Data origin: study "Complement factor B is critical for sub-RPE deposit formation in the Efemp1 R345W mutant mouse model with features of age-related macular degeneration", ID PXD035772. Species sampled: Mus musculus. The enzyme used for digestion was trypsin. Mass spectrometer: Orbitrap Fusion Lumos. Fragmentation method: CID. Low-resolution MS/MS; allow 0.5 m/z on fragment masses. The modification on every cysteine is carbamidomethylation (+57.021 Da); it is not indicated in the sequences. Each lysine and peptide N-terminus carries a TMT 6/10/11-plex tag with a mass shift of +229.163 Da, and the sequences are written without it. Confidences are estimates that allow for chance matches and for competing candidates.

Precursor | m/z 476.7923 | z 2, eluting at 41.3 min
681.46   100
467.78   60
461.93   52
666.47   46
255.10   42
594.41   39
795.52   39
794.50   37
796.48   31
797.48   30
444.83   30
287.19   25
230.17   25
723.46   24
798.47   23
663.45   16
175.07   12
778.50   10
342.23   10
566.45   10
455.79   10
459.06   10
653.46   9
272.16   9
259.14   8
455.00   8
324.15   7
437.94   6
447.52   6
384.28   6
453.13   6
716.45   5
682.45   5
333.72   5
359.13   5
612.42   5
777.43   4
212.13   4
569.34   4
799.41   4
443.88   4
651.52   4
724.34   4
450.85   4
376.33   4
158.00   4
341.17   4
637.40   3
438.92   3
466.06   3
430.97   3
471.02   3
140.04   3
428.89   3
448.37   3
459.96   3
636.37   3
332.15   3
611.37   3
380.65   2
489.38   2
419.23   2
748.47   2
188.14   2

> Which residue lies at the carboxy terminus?
The residue is arginine (R).

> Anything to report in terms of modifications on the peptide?
No.

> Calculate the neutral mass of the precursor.
The expression (m/z − 1.00728) × 2 evaluates to 951.570 Da.

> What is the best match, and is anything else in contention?
- GPPLSPR (fairly confident)

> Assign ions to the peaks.
b5 at 681.46, precursor-H2O++ at 467.78, y6 at 666.47, b4 at 594.41, b1 at 287.19, b5-H2O at 663.45, y1 at 175.07, b6 at 778.50, y3-NH3 at 342.23, a4 at 566.45, a5 at 653.46, y2 at 272.16, a1 at 259.14, b2 at 384.28, b5 isotope at 682.45, y6++ at 333.72, y3 at 359.13, y5 at 569.34, y3-H2O at 341.17

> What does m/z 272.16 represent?
For m/z 272.16, the assignment is y2: the last 2 residues (PR), charge 1+.

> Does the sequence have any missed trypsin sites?
Zero.